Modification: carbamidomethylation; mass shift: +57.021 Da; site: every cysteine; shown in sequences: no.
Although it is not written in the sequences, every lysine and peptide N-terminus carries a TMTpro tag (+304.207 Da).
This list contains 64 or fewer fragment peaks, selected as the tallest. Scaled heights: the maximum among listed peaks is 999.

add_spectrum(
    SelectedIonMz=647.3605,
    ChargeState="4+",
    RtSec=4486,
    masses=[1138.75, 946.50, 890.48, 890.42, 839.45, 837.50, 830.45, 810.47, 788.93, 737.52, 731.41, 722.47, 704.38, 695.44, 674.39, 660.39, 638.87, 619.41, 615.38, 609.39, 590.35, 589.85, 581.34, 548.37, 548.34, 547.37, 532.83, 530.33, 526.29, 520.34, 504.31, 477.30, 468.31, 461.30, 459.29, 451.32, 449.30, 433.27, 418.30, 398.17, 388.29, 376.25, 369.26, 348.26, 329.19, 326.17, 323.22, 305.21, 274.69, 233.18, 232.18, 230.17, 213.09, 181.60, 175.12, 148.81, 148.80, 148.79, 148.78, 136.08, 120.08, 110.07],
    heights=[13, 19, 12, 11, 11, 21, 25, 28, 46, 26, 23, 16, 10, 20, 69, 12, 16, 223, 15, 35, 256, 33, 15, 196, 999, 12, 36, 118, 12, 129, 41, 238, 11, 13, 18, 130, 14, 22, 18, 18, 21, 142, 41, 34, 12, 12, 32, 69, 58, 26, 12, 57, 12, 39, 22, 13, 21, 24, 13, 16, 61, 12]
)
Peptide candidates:
#1 KPTEDPANDTVDFPK, 0.99
Elemental formula: C97[13C]21H187N21[15N]6O36
Calculated monoisotopic mass: 2585.4159 Da
Mass error: -1.1 ppm
Bonds covered: 13 of 14
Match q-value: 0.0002
Precursor neutral mass: 2585.413 Da
Order taken from the database: P2-T3
Matched peaks:
| m/z | ion |
|---|---|
| 451.32 | y(1)+ |
| 548.37 | y(2)+ |
| 274.69 | y(2)++ |
| 695.44 | y(3)+ |
| 810.47 | y(4)+ |
| 704.38 | y(10)++ |
| 737.52 | b(1)+ |
| 369.26 | b(1)++ |
| 468.31 | b(3)++ |
| 532.83 | b(4)++ |
| 590.35 | b(5)++ |
| 638.87 | b(6)++ |
| 674.39 | b(7)++ |
| 731.41 | b(8)++ |
| 788.93 | b(9)++ |
| 839.45 | b(10)++ |
| 946.50 | b(12)++ |
| 581.34 | b(5)-H2O++ |
| 830.45 | b(10)-H2O++ |
| 398.17 | internal DPAN |
| 120.08 | F immonium |
| 305.21 | cleaved tag |

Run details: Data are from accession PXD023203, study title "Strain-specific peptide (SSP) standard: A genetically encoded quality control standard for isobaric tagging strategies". Organism(s): Mus musculus. Sample conditions: material: liver; mixed channels: liver from 8 mouse strains (129S1/SvImJ, A/J, C57BL/6J, CAST/EiJ, NOD/ShiLtJ, NZO/HlLtJ, PWK/PhJ, WSB/EiJ). The enzyme used for digestion was trypsin. The instrument was Orbitrap Eclipse, and the fragmentation method was HCD.